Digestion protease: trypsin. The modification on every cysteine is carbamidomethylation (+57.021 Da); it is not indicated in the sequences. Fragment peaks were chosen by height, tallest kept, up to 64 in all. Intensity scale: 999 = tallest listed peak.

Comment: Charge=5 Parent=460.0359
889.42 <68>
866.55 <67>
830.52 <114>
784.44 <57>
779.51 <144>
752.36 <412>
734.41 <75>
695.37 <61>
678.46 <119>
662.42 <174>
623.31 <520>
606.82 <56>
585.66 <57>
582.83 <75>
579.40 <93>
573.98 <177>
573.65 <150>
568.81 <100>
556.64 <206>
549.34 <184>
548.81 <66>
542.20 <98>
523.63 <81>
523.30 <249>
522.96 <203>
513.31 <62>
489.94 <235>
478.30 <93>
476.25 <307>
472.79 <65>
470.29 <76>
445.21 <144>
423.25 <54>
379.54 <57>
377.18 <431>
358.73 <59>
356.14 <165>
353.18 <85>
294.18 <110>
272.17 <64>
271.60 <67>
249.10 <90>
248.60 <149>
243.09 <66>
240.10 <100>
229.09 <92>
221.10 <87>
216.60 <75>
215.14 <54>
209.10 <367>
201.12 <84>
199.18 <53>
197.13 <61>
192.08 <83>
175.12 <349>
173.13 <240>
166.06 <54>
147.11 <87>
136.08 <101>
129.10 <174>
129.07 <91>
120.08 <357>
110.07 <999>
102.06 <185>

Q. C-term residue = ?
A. Arginine, i.e. R.

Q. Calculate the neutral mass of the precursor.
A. It is 2295.143 Da, since (m/z − 1.00728) × 5 gives that value.

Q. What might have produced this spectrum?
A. AHM(+15.99)EGSTVVRPLLHEFVSDR (high, 99%)

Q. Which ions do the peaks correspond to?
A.
y1 175.12
y3 377.18
y4 476.25
y5 623.31
y6 752.36
y7 889.42
y7(2+) 445.21
y10(2+) 606.82
y12(2+) 734.41
y12(3+) 489.94
y13(3+) 522.96
y14(3+) 556.64
y15(3+) 585.66
b2 209.10
b3 356.14
b4(2+) 243.09
b5 542.20
b5(2+) 271.60
b13-H2O(2+) 695.37
internal TV-CO 173.13
internal TV 201.12
E immonium 102.06
H immonium 110.07
F immonium 120.08
y13(3+) iso1 523.30

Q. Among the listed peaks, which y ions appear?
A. y1, y3, y4, y5, y6, y7, y10, y12, y13, y14 and y15.

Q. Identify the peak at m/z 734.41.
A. That peak, m/z 734.41, is y12(2+): the last 12 residues (VRPLLHEFVSDR), charge 2+.

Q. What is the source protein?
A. Sucrase-isomaltase, intestinal (Mgam, A0A571BF69), residues 2495 to 2514.